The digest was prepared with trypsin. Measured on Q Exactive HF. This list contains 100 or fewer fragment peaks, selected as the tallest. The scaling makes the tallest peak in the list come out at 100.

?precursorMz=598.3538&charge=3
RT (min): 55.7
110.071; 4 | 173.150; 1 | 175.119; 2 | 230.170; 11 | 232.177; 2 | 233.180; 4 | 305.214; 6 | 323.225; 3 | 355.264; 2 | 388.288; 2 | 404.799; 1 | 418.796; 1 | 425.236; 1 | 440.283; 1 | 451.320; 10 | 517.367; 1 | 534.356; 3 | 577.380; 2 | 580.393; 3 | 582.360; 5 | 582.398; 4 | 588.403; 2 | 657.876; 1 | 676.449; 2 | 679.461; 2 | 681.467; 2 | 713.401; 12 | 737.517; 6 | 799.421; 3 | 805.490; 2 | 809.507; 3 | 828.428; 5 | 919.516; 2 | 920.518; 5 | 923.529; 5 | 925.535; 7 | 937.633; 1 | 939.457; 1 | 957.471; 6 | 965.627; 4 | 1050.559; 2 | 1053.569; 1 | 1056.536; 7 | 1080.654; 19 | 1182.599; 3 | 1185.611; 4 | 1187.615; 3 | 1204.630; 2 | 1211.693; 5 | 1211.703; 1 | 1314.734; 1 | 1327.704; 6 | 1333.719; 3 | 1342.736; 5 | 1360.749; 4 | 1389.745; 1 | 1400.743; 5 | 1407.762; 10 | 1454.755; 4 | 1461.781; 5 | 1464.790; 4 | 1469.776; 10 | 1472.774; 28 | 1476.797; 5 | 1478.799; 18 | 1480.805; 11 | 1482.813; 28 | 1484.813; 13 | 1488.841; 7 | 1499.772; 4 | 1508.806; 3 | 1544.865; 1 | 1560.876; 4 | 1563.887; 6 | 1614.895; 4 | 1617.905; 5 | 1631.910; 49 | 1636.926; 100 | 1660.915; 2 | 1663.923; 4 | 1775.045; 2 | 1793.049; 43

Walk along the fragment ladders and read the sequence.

The uncharged mass of the precursor at m/z 598.3538 (3+) is 1792.040 Da.

Take water plus a proton (19.018) as the start and read the y series from the C-terminus:
y1 451.320: +432.302 = K(+304.21)
y2 582.360: +131.040 = M
y3 713.401: +131.041 = M
y4 828.428: +115.027 = D
y5 957.471: +129.043 = E
y6 1056.536: +99.065 = V
Gap from the last y ion to MH+: 736.51 = K(+304.21) with the terminal +304.21

b ions in order from the N-terminus, measured from a proton (1.007):
b1 737.517: +736.510 = K(+304.21) with the terminal +304.21
b3 965.627: +228.110 = tentatively D + L/I, or E + V, or M + P, order unknown
b4 1080.654: +115.027 = D
b5 1211.693: +131.039 = M
b6 1342.736: +131.043 = M
Last b ion to whole peptide (MH+, less water): 432.30 = K(+304.21)

Matched to (tmtpro)-K(tmtpro)VEDMMK(tmtpro), 1792.041 Da calc.

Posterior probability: 99%
Labelled peaks: y1 (451.32), y2 (582.36), y3 (713.40), y4 (828.43), y5 (957.47), y6 (1056.54), b1 (737.52), b2(2+) (418.80), b3 (965.63), b4 (1080.65), b5 (1211.69), b6 (1342.74), y5-H2O (939.46), a3 (937.63), a6 (1314.73), precursor (1793.05), whole tag (305.21)